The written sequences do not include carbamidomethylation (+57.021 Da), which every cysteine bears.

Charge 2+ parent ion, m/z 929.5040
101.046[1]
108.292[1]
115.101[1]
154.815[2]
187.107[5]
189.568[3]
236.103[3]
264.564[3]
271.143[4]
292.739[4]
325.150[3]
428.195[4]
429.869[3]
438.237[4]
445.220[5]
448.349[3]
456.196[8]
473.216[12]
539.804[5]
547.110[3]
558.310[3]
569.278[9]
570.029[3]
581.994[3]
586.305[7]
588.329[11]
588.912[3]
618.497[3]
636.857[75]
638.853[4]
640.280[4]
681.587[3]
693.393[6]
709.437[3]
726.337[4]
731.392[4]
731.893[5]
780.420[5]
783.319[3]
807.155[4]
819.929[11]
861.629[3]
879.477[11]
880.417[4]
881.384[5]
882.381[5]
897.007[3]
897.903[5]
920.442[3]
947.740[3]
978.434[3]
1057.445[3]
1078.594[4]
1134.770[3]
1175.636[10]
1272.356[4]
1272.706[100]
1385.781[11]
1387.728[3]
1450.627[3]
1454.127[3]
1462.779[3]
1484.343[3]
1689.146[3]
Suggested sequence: MANGVIPPPGGASPLPQVR (prob. 90%)
Elemental formula: C82H136N24O23S
Explained intensity: 61%
Observed mass: 1856.993 Da
Order not shown by the fragments: M1-V5, P9-S13, P14-R19
What each peak is: [(445.220, "a5"), (456.196, "b5-NH3"), (473.216, "b5"), (539.804, "y11²⁺"), (569.278, "b6-NH3"), (586.305, "b6"), (588.329, "y12²⁺"), (636.857, "y13²⁺"), (693.393, "y14²⁺"), (709.437, "y6"), (780.420, "b8"), (1078.594, "y11"), (1175.636, "y12"), (1272.706, "y13"), (1385.781, "y14")]

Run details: Conditions of this sample: run type: standard. These are HCD spectra. Sample: chemically synthesised peptides.